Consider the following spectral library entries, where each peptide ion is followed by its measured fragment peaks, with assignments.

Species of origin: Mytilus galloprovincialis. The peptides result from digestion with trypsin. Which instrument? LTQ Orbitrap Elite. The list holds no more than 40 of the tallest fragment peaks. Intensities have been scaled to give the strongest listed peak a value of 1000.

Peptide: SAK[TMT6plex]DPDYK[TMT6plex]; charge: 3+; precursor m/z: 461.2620
230.170 : 1000 intact tag; 251.248 : 419; 259.274 : 387; 257.255 : 326
253.242 : 298; 539.339 : 247 y2; 376.276 : 226 y1; 654.366 : 218 y3
631.361 : 174 b4; 473.292 : 137; 751.418 : 119 y4; 110.071 : 86
516.336 : 65 b3; 544.329 : 62 internal-AK[TMT6plex]D; 382.253 : 61; 175.119 : 57
213.087 : 56; 444.223 : 52; 136.076 : 52 immonium Y; 188.159 : 51
1380.862 : 50; 232.075 : 48; 186.153 : 47; 185.092 : 46
330.271 : 45; 515.303 : 43; 764.375 : 43; 159.076 : 43 b2
765.422 : 36; 141.102 : 29; 767.379 : 29; 359.213 : 27
255.248 : 26; 685.371 : 26 internal-K[TMT6plex]DPD; 488.339 : 23 a3; 429.302 : 22
386.261 : 21; 559.375 : 21; 622.303 : 21; 767.430 : 20
Assignment confidence: firm

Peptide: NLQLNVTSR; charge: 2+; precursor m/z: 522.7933
817.452 : 1000 y7; 200.139 : 945 a2; 689.394 : 850 y6; 576.310 : 604 y5
940.521 : 370; 800.426 : 321 y7-NH3; 175.119 : 286 y1; 183.113 : 281
155.118 : 264; 228.134 : 261 b2; 259.274 : 242; 101.070 : 231 immonium Q
363.198 : 227 y3; 257.255 : 221; 253.241 : 212; 339.166 : 208 b3-NH3
242.149 : 195 internal-LQ; 559.283 : 181 y5-NH3; 462.266 : 177 y4; 214.155 : 168 internal-LQ-CO
356.193 : 167 b3; 230.170 : 160; 197.128 : 143; 346.172 : 128 y3-NH3
141.102 : 119; 799.439 : 114 y7-H2O; 186.124 : 112; 587.275 : 104
158.092 : 80 y1-NH3; 120.080 : 79; 262.151 : 77 y2; 252.134 : 77
196.144 : 67; 224.139 : 67; 245.124 : 64 y2-NH3; 322.139 : 60
410.238 : 59; 671.384 : 58 y6-H2O; 376.275 : 56; 951.724 : 55
Assignment confidence: firm